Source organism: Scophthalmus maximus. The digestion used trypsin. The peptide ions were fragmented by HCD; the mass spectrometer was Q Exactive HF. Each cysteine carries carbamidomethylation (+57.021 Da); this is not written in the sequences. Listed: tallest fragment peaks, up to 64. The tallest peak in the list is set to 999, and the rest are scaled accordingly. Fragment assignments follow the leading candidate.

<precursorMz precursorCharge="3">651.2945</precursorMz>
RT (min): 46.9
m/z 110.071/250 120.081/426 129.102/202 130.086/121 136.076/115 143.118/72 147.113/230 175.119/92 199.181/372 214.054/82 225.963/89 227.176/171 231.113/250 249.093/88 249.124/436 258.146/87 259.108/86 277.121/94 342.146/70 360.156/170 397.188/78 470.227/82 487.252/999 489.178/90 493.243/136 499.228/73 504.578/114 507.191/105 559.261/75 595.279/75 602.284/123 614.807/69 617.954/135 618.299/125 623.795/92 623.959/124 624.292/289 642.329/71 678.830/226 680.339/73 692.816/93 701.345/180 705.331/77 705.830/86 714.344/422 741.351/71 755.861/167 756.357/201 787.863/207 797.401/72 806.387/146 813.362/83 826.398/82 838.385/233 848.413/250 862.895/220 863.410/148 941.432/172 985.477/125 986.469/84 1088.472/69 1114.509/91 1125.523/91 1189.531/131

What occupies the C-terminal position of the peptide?
K, that is, lysine.

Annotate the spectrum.
147.113 (y1); 487.252 (y4); 602.284 (y5); 701.345 (y6); 848.413 (y7); 985.477 (y8); 493.243 (y8++); 1114.509 (y9); 678.830 (y11++); 714.344 (y12++); 787.863 (y13++); 838.385 (y14++); 559.261 (y14+++); 277.121 (b2); 129.102 (y1-H2O); 130.086 (y1-NH3); 258.146 (y2-H2O); 470.227 (y4-NH3); 705.331 (y12-H2O++); 705.830 (y12-NH3++); 755.861 (y13-CH4SO++); 806.387 (y14-CH4SO++); 259.108 (b2-H2O); 360.156 (b3-H2O); 507.191 (b4-H2O); 249.124 (a2); 499.228 (int(HFVD)); 110.071 (imm H); 120.081 (imm F); 756.357 (y13-CH4SO++ isotope)

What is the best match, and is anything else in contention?
EFTM(+15.99)AEIEHFVDPNEK
How sure: 99%